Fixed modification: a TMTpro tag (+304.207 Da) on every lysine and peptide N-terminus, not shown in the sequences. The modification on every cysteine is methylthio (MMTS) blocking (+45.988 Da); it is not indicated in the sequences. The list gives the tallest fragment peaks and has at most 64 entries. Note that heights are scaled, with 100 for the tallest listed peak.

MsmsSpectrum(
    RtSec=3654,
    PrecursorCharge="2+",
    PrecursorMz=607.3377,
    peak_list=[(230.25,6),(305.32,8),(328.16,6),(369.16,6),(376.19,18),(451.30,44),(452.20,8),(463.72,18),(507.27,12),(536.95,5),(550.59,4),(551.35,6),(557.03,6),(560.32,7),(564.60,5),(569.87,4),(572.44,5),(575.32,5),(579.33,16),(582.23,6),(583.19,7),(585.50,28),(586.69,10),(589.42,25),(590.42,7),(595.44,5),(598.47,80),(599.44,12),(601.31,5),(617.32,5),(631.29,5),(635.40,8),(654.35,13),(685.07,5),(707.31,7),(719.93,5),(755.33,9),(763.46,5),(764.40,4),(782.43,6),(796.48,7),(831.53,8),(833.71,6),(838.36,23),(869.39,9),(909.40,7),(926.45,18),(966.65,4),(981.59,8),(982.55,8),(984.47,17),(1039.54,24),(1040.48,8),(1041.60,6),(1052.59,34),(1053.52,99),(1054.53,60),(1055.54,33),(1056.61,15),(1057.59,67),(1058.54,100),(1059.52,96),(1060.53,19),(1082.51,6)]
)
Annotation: y4^2 at 230.25, y3-NH3 at 328.16, b1 at 376.19, b2 at 507.27, y5 at 560.32, precursor-H2O^2 at 598.47, b3 at 654.35, y6 at 707.31, b4 at 755.33, y7 at 838.36, b5 at 869.39, b6-NH3 at 909.40, b6 at 926.45, b7 at 1039.54, b7+i at 1040.48
Top hit: AMFTNGLR
Confidence: almost certain
PTMs: only the fixed ones | Formula: C47[13C]7H89N13[15N]2O14S | Error: -0.1 ppm | Intensity explained: 22% | Bond coverage: 7 of 7 | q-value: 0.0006 | Observed mass: 1212.661 Da | Order taken from the database: none

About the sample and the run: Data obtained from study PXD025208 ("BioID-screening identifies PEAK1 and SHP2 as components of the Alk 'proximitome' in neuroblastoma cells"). The sample was prepared from Homo sapiens. Sample details: strain: neuroblastoma cell line expressing inducible ALK-BirA*; material: cells; extract: streptavidin pull-down of biotinylated proteins. Digested with trypsin. MS/MS on Orbitrap Fusion Lumos, fragmentation by CID. Fragments were measured at unit resolution, so match them within 0.5 m/z.